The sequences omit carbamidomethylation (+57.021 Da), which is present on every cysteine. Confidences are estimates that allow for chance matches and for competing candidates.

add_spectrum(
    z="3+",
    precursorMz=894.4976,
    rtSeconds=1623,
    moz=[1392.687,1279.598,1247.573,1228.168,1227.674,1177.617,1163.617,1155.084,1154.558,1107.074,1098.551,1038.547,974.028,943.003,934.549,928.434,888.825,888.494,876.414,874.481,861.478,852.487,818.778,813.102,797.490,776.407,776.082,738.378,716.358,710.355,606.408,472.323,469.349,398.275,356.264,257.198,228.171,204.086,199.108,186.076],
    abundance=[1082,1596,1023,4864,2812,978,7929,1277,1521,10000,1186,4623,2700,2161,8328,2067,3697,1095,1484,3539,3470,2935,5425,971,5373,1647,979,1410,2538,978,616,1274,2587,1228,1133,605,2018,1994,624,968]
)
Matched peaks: 472.323 (y4); 797.490 (y7); 934.549 (y8); 1177.617 (y11); 852.487 (y15 2+); 974.028 (y17 2+); 1038.547 (y18 2+); 1107.074 (y19 2+); 1163.617 (y20 2+); 776.082 (y20 3+); 1227.674 (y21 2+); 818.778 (y21 3+); 861.478 (y22 3+); 228.171 (b2); 356.264 (b3); 469.349 (b4); 606.408 (b5); 874.481 (b15 2+); 943.003 (b16 2+); 1098.551 (y19-NH3 2+); 888.494 (precursor-H2O 3+); 888.825 (precursor-NH3 3+); 257.198 (internal-KK); 1228.168 (y21 2+ iso1)
Top candidate: VKKIHENEKRLEAGDHPVELLAR (90%)
Mods: none | Formula: C117H197N37O35 | Calculated monoisotopic mass: 2680.4773 Da | Precursor mass error: -2.4 ppm | Explained intensity: 78% | Organism: Homo sapiens | Observed mass: 2680.471 Da | Residues the ladder does not order: N7-E8, K9-E12, A13-D15, P17-E19, L20-R23

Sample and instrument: Organism of origin: Homo sapiens. The sample: strain: primary adipose-derived stem cells; medium: StemPro E8 serum- and albumin-free medium; time: 24 h preconditioning; method: nanoUPLC C18 reversed phase, Q Exactive Plus, positive mode, label-free. The peptides come from proteins digested with trypsin. Tandem mass spectra were obtained by HCD.